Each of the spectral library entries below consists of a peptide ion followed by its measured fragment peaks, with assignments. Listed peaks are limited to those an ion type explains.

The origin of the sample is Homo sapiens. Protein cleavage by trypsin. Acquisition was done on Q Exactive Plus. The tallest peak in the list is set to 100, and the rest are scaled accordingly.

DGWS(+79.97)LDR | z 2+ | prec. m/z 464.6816
145.060	11	a2
159.091	77	W immonium
173.056	6	b2
175.119	34	y1
236.629	7	y4-H3PO4++
273.118	2	y2-NH3
290.145	16	y2
370.143	8	y5-NH3++
403.229	17	y3
472.250	100	y4-H3PO4
570.224	15	y4
658.333	19	y5-H3PO4
Estimated probability: 0.99

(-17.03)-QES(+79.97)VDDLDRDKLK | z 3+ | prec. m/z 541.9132
129.102	28	y1-H2O
130.085	12	y1-NH3
147.112	18	y1
241.081	4	b2
260.198	5	y2
388.293	5	y3
444.269	22	y7++
492.774	8	y8-H2O++
501.781	12	y8++
550.290	27	y9-H2O++
559.295	100	y9++
643.343	8	y11-H3PO4++
Estimated probability: 0.99